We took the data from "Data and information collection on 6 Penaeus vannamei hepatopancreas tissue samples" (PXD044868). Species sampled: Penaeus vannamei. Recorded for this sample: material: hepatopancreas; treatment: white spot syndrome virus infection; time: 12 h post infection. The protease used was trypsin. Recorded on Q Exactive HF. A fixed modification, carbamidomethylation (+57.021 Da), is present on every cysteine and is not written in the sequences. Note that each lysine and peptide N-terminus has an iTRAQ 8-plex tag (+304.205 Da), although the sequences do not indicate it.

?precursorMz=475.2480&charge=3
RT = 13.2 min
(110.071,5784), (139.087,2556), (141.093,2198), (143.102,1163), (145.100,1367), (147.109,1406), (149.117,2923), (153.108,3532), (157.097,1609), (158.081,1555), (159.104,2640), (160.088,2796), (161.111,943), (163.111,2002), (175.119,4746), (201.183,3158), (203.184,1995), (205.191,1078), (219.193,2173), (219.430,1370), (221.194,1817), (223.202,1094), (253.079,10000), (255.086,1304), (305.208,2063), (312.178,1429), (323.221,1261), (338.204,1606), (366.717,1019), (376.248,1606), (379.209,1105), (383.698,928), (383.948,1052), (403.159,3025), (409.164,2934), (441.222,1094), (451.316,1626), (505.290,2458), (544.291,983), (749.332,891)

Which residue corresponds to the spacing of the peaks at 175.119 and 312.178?
The match is histidine (H): gap 137.059, residue mass 137.059.

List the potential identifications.
* AEINNHEHR - 0.98

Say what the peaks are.
110.071 immonium H, 175.119 y1, 312.178 y2, 376.248 b1, 441.222 y3, 505.290 b2

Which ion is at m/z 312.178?
At m/z 312.178 the ion is y2, which denotes the last 2 residues (HR), charge 1+.